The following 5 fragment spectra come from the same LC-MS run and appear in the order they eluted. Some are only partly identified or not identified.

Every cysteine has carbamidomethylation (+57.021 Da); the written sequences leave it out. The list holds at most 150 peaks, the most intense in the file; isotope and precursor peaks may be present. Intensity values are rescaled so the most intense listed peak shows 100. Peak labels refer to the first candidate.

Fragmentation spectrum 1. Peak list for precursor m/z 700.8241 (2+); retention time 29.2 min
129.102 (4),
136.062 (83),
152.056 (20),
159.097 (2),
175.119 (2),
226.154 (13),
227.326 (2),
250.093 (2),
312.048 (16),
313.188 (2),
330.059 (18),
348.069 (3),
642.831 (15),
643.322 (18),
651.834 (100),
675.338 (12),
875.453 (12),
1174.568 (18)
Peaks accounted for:
  175.12 y1
  226.15 b2
  313.19 b3
  651.83 parent-H3PO4++
  675.34 y7-H3PO4
  875.45 y9-H3PO4
  1174.57 y12-H3PO4
Suggested sequence: KPSDSLSVAS(+79.97)SSR (0.30); else KPSDSLS(+79.97)VASSSR (0.25); else KPSDSLSVASSS(+79.97)R (0.25); else KPSDSLSVASS(+79.97)SR (0.20)
Too few site-determining ions to place the modification firmly.
From protein: Protein FAM83B (FAM83B, Q5T0W9)

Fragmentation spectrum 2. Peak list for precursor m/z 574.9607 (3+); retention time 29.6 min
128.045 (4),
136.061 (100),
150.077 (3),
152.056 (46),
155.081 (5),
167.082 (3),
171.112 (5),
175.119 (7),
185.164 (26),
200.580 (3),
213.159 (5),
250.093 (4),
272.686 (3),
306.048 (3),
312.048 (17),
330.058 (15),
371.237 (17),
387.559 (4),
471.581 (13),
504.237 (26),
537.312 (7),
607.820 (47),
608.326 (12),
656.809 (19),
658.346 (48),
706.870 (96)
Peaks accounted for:
  155.08 GP internal
  175.12 y1
  185.16 a2
  213.16 b2
  371.24 y3
  537.31 y5-H3PO4
  607.82 y11-H3PO4++
  608.33 y11-H3PO4++ M+1
  656.81 y11++
  658.35 y12-H3PO4++
  706.87 y13-H3PO4++
Suggested sequence: LVPTGPTHREPS(+79.97)PVR (0.90)
Formula: C72H120N23O24P; Calculated monoisotopic mass: 1721.8614 Da; Intensity explained: 54%; From protein: Palmitoyltransferase ZDHHC5 (ZDHHC5, Q9C0B5)

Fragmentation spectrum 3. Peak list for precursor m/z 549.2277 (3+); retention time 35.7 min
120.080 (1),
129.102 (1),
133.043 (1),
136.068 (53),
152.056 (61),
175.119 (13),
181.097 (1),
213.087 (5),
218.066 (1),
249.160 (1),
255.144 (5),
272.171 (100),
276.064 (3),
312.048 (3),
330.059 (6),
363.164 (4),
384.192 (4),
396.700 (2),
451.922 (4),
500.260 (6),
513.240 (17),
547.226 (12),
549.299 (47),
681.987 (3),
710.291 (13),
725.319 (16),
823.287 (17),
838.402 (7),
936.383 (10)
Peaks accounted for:
  133.04 immonium C(cam)
  175.12 y1
  213.09 PD internal
  255.14 y2-NH3
  272.17 y2
  276.06 CD internal
  363.16 b7-H3PO4++
  384.19 b4-H3PO4
  513.24 b5-H3PO4
  547.23 y4
  710.29 y5
  725.32 b7-H3PO4
  823.29 b7
  838.40 b8-H3PO4
  936.38 b8
Suggested sequence: ASRS(+79.97)EPDLYCDPR (0.70); else AS(+79.97)RSEPDLYCDPR (0.30)
Too few site-determining ions to place the modification firmly.
From protein: Plakophilin-1 (PKP1, Q13835)

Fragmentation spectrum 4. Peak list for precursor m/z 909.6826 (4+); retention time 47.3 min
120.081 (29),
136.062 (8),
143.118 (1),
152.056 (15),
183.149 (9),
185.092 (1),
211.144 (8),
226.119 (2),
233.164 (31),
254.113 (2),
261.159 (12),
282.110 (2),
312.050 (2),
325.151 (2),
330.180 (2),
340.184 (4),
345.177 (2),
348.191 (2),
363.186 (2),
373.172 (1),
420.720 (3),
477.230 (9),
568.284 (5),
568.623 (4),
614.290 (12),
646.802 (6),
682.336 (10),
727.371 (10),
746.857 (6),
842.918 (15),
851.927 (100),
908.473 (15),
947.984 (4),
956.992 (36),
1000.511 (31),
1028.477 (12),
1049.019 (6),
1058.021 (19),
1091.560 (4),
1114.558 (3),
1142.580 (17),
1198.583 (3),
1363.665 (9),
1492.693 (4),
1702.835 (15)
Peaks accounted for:
  120.08 immonium F
  183.15 PL-CO internal
  185.09 SP internal
  211.14 PL internal
  226.12 PQ internal
  233.16 a2
  261.16 b2
  330.18 b3-H2O
  340.18 PLE internal
  345.18 y3-H2O
  348.19 b3
  363.19 y3
  373.17 GLDS internal
  477.23 y4
  568.28 y16+++
  568.62 y16+++ M+1
  614.29 y5
  682.34 y13++
  727.37 y6
  746.86 y14++
  842.92 y16-H2O++
  851.93 y16++
  947.98 y18-H2O++
  956.99 y18++
  1000.51 y19++
  1028.48 b10-H3PO4
  1049.02 y20-H2O++
  1058.02 y20++
  1091.56 y9
  1114.56 y21++
  1198.58 y23-NH3++
  1363.67 y13
  1492.69 y14
  1702.84 y16
Suggested sequence: FLSAQSHSTS(+79.97)PQGLDSPLPLEGSGAHQVLHNESK (0.50); else FLSAQSHS(+79.97)TSPQGLDSPLPLEGSGAHQVLHNESK (0.15); else FLSAQS(+79.97)HSTSPQGLDSPLPLEGSGAHQVLHNESK (0.10); else FLSAQSHST(+79.97)SPQGLDSPLPLEGSGAHQVLHNESK (0.10)
Too few site-determining ions to place the modification firmly.
From protein: Protein FAM83H (FAM83H, Q6ZRV2)

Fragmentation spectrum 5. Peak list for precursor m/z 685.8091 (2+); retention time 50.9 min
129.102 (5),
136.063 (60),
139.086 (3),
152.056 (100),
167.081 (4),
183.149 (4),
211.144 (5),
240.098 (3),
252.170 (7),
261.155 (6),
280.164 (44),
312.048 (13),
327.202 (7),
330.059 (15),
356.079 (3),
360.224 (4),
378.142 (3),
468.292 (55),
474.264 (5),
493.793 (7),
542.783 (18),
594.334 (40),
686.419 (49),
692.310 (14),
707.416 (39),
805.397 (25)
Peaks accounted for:
  356.08 b3
  378.14 S(+79.97)PI internal
  468.29 y4
  542.78 y10-H3PO4++
  594.33 y6-H3PO4
  692.31 y6
  707.42 y7-H3PO4
  805.40 y7
Suggested sequence: STS(+79.97)PIIGS(+79.97)PPVR (0.80); else ST(+79.97)SPIIGS(+79.97)PPVR (0.05)
Too few site-determining ions to place the modification firmly.
From protein: Protein PAT1 homolog 1 (PATL1, Q86TB9)

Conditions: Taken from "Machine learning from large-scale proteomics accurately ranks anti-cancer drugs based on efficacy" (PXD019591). This sample is of Homo sapiens origin. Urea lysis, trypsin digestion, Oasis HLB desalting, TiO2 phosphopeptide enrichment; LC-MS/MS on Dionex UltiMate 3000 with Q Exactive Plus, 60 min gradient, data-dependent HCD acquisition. Recorded for this sample: material: cancer cell line. Proteolysis was carried out with trypsin. Data acquired on Q Exactive Plus.